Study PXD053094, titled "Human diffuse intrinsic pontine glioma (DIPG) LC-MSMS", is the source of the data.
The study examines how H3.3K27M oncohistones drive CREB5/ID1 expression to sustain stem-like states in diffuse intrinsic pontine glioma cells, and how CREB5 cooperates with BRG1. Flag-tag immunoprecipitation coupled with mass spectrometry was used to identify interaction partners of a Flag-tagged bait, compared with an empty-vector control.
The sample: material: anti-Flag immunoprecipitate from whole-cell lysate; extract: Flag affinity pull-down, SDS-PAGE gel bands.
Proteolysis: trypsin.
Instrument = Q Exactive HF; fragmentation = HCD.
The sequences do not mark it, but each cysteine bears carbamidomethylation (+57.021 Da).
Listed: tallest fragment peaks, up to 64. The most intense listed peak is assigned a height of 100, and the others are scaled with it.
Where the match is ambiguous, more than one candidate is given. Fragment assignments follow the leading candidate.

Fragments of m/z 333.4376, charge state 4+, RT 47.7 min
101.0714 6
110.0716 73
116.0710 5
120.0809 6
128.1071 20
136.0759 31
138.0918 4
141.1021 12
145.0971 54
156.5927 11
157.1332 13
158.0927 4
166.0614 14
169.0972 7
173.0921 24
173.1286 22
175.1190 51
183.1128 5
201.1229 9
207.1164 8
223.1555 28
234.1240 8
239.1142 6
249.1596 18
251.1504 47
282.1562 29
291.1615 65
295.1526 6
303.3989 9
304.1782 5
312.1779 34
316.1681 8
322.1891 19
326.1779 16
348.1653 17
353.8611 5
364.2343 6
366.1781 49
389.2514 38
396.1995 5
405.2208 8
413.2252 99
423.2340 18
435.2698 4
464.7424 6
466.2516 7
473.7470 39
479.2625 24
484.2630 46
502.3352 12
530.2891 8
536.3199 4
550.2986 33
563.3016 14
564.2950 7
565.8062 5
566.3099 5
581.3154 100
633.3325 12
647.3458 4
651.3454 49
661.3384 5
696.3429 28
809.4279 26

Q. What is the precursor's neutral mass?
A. Neutral mass: 1329.721 Da; formula: (m/z − 1.00728) × 4.

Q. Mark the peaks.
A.
175.1190	y1 +R
312.1779	y2 +H
156.5927	y2++
413.2252	y3 +T
207.1164	y3++
484.2630	y4 +A
581.3154	y5 +P
291.1615	y5++
696.3429	y6 +D
809.4279	y7 +I
405.2208	y7++
473.7470	y8++ +H
316.1681	y8+++
530.2891	y9++ +I
353.8611	y9+++
565.8062	y10++ +A
201.1229	b2 +VT
158.0927	y1-NH3
295.1526	y2-NH3
396.1995	y3-NH3
466.2516	y4-H2O
234.1240	y4-NH3++
563.3016	y5-H2O
564.2950	y5-NH3
282.1562	y5-H2O++
464.7424	y8-H2O++
183.1128	b2-H2O
173.1286	a2
141.1021	int. PA-CO
145.0971	int. TA-CO
169.0972	int. PA
173.0921	int. TA
223.1555	int. IH-CO
239.1142	int. TH
251.1504	int. IH
322.1891	int. AIH
364.2343	int. IHI
366.1781	int. HID
423.2340	int. TAIH
435.2698	int. AIHI
479.2625	int. IHID
110.0716	immonium H
566.3099	y10++ isotope

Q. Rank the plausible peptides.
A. {"VTAIHIDPATHR": 0.99}

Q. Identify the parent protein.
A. Fatty acid synthase (FASN, P49327), residues 1052 to 1063.

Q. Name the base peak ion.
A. Identity of m/z 581.3154: y5 - the last 5 residues (PATHR), charge 1+.